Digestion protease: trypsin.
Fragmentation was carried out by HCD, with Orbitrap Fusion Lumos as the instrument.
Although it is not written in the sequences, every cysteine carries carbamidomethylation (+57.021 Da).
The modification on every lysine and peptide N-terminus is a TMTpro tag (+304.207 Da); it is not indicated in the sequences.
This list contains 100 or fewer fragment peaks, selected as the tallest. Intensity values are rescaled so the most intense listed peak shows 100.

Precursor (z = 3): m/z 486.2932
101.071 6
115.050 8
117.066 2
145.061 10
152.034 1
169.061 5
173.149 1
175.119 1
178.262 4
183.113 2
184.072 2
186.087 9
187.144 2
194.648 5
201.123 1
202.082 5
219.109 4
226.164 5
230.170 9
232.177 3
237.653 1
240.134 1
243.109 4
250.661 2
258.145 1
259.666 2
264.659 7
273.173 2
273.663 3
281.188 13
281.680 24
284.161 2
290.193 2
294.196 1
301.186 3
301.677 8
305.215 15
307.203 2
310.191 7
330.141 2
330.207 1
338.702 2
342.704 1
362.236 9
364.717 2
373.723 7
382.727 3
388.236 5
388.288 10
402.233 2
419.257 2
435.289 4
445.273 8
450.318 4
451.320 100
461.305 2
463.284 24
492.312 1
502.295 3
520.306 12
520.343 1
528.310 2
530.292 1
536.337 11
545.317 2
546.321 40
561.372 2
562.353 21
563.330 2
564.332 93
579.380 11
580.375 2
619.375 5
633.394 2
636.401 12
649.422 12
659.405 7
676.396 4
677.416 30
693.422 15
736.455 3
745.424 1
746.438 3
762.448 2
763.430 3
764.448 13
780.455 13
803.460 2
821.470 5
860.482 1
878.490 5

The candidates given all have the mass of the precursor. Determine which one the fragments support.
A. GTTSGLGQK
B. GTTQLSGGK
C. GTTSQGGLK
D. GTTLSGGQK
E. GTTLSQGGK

GTTLSGGQK, choice D.

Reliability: 0.99
Identified fragments: 451.320 y1; 226.164 y1^2+; 579.380 y2; 290.193 y2^2+; 636.401 y3; 693.422 y4; 780.455 y5; 362.236 b1; 463.284 b2; 564.332 b3; 677.416 b4; 764.448 b5; 821.470 b6; 878.490 b7; 561.372 y2-18; 562.353 y2-17; 281.680 y2-17^2+; 619.375 y3-17; 310.191 y3-17^2+; 676.396 y4-17; 338.702 y4-17^2+; 762.448 y5-18; 763.430 y5-17; 445.273 b2-18; 546.321 b3-18; 659.405 b4-18; 746.438 b5-18; 803.460 b6-18; 860.482 b7-18; 435.289 a2; 536.337 a3; 649.422 a4; 736.455 a5; 115.050 GG internal; 117.066 SG-28 internal; 145.061 SG internal; 183.113 LS-18 internal; 184.072 SGG-18 internal; 186.087 GQ internal; 201.123 LS internal; 202.082 SGG internal; 240.134 LSG-18 internal; 243.109 GGQ internal; 258.145 LSG internal; 330.141 SGGQ internal; 101.071 immonium Q; 305.215 whole tag